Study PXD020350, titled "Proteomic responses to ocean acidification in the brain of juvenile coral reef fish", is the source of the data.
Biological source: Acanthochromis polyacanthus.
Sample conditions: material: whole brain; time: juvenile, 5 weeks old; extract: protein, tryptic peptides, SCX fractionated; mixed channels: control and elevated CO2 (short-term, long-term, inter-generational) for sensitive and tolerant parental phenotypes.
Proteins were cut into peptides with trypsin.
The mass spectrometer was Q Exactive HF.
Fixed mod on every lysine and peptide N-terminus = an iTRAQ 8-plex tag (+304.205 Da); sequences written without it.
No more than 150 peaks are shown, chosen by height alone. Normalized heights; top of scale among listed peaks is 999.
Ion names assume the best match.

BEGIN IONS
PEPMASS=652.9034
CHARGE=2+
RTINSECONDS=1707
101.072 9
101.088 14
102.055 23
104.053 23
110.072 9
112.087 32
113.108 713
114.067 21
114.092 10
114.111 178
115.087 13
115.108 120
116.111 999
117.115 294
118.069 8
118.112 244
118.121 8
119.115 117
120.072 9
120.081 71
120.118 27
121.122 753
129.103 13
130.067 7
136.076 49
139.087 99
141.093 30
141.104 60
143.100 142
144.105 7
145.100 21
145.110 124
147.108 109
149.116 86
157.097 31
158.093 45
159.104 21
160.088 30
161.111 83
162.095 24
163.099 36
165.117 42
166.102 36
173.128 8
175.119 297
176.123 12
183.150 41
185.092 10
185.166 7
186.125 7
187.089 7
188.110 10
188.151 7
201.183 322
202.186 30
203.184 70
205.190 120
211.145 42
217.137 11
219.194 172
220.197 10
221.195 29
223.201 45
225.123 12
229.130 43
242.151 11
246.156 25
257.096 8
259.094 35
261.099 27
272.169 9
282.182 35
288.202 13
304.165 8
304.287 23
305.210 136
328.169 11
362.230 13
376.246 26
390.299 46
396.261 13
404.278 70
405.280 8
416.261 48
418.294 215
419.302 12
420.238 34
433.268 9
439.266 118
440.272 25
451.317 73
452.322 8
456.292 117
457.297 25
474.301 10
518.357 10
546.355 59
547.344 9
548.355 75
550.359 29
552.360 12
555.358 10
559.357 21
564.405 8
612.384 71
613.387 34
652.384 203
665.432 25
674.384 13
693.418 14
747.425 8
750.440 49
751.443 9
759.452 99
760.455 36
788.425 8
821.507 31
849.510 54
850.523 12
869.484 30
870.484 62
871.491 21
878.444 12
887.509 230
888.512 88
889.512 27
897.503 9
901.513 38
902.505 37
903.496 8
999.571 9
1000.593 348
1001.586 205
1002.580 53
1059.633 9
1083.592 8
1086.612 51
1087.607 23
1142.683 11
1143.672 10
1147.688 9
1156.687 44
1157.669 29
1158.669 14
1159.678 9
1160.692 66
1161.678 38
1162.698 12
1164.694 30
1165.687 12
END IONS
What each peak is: 175.12 is y(1), 246.16 is y(2), 456.29 is y(4), 555.36 is y(5), 612.38 is y(6), 759.45 is y(7), 887.51 is y(8), 418.29 is b(1), 546.36 is b(2), 693.42 is b(3), 750.44 is b(4), 849.51 is b(5), 1059.63 is b(7), 158.09 is y(1)-NH3, 229.13 is y(2)-NH3, 439.27 is y(4)-NH3, 870.48 is y(8)-NH3, 390.30 is a(1), 518.36 is a(2), 665.43 is a(3), 282.18 is PLA internal, 304.17 is FGV internal, 101.07 is imm. Q, 112.09 is imm. R-NH3, 305.21 is intact tag, 113.11 is reporter ion, 114.11 is reporter ion, 115.11 is reporter ion, 116.11 is reporter ion, 117.12 is reporter ion, 118.11 is reporter ion, 118.12 is reporter ion, 119.12 is reporter ion, 120.12 is reporter ion, 121.12 is reporter ion, 176.12 is y(1) iso1, 419.30 is b(1) iso1, 440.27 is y(4)-NH3 iso1, 457.30 is y(4) iso1, 613.39 is y(6) iso1, 751.44 is b(4) iso1, 760.46 is y(7) iso1, 871.49 is y(8)-NH3 iso1, 888.51 is y(8) iso1, 889.51 is y(8) iso2
Best match: IQFGVPLAR
Conf.: 0.99
PTMs: only the fixed ones
Elemental formula: C54[13C]7H101N16[15N]O14
Monoisotopic mass: 1303.7919 Da
Explained intensity: 57%
Cleavages seen: 7 of 8
Observed mass: 1303.792 Da
Residues whose order the peaks leave open: P6-L7